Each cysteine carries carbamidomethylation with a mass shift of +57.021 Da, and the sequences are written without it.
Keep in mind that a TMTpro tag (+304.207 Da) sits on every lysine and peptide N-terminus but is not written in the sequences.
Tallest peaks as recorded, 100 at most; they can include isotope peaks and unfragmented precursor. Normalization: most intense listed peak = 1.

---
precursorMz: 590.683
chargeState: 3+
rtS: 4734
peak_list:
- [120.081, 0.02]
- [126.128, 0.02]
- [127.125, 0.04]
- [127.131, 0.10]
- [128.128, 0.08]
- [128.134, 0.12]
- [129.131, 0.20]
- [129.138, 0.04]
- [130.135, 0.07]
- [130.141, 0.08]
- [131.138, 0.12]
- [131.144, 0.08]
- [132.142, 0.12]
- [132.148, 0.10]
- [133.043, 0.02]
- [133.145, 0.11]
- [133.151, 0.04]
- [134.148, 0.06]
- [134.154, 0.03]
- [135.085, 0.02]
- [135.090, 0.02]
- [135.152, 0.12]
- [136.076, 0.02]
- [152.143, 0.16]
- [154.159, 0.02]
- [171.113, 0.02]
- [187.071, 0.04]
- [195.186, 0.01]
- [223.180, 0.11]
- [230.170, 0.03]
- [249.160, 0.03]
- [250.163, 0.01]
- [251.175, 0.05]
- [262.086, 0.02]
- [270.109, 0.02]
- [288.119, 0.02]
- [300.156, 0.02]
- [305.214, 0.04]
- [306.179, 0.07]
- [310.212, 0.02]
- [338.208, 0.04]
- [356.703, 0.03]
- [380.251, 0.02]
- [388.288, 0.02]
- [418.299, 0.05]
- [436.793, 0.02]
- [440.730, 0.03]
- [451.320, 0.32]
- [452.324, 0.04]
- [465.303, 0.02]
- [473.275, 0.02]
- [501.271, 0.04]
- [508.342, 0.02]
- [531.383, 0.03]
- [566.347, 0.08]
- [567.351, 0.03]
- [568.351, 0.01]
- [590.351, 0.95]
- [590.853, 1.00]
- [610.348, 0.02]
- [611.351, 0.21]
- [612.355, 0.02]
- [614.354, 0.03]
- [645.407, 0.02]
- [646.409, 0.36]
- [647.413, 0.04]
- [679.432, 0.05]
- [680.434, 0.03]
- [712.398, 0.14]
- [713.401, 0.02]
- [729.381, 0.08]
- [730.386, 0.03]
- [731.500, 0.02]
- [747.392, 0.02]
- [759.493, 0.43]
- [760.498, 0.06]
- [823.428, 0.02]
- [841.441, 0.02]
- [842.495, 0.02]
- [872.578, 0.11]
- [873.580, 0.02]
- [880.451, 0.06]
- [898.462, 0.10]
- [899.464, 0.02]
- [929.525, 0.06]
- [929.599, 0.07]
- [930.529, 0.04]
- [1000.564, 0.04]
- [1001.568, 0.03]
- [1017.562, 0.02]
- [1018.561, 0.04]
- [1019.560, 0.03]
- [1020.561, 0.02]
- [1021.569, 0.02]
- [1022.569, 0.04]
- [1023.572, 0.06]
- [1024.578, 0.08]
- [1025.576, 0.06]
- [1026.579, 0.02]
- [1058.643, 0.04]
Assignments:
* 451.320 = y1+
* 611.351 = y2+
* 306.179 = y2++
* 712.398 = y3+
* 356.703 = y3++
* 841.441 = y4+
* 898.462 = y5+
* 418.299 = b1+
* 531.383 = b2+
* 646.409 = b3+
* 759.493 = b4+
* 872.578 = b5+
* 929.599 = b6+
* 1058.643 = b7+
* 823.428 = y4-H2O+
* 880.451 = y5-H2O+
* 440.730 = y5-H2O++
* 731.500 = a4+
* 171.113 = internal-LG
* 187.071 = internal-GE
* 262.086 = internal-TC
* 270.109 = internal-GET-H2O
* 288.119 = internal-GET
* 300.156 = internal-LGE
* 133.043 = immonium C(cam)
* 305.214 = whole tag
* 126.128 = reporter
* 127.125 = reporter
* 127.131 = reporter
* 128.128 = reporter
* 128.134 = reporter
* 129.131 = reporter
* 129.138 = reporter
* 130.135 = reporter
* 130.141 = reporter
* 131.138 = reporter
* 131.144 = reporter
* 132.142 = reporter
* 132.148 = reporter
* 133.145 = reporter
* 133.151 = reporter
* 134.148 = reporter
* 134.154 = reporter
* 135.152 = reporter
* 452.324 = y1+ iso1
* 612.355 = y2+ iso1
* 647.413 = b3+ iso1
* 713.401 = y3+ iso1
* 760.498 = b4+ iso1
* 873.580 = b5+ iso1
* 899.464 = y5+ iso1
Candidate: ILDILGETCK, high
Elemental formula: C66[13C]14H138N14[15N]4O23S | Monoisotopic mass: 1769.0254 Da | Explained intensity: 53% | Bonds covered: 9 of 9 | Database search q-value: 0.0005 | Order not shown by the fragments: none

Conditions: The sample analysed here came from Mus musculus. The peptides result from digestion with trypsin. Fragmented by HCD.